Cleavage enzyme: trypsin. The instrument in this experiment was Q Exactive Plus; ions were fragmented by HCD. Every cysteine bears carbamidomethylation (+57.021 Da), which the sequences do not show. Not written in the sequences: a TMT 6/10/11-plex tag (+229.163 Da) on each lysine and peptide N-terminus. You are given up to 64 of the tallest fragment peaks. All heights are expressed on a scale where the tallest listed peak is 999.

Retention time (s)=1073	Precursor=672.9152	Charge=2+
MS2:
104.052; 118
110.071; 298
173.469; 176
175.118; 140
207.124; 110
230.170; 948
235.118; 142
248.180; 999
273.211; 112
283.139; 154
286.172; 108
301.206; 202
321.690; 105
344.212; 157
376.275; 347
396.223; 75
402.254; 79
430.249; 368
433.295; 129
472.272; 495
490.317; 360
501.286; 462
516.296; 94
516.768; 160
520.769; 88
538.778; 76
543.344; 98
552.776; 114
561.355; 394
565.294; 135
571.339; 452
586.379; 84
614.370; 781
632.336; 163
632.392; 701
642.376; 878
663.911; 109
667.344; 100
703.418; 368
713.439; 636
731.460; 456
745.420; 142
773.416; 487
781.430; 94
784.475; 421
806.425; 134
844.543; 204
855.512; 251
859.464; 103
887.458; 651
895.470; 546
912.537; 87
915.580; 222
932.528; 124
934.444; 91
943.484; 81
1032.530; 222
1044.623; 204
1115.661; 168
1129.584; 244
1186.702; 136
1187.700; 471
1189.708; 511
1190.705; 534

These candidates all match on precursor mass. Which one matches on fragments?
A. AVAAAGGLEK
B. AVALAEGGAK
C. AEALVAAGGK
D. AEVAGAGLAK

AEALVAAGGK, option C. Matching the b and y ions to the spectrum gives 3 for A, 5 for B, 17 for C and 5 for D.

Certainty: near certain
Fragment ions:
ion	m/z
cleaved tag	230.170
b4	614.370
y5	632.392
b5	713.439
b3	501.286
y6	731.460
b6	784.475
y4	561.355
b2	430.249
y3	490.317
y1	376.275
b7	855.512
y8	915.580
y9	1044.623
y7	844.543
b1	301.206
y2	433.295
a1	273.211
precursor-H2O++	663.911
y4-H2O	543.344
b8	912.537
a4	586.379
a2	402.254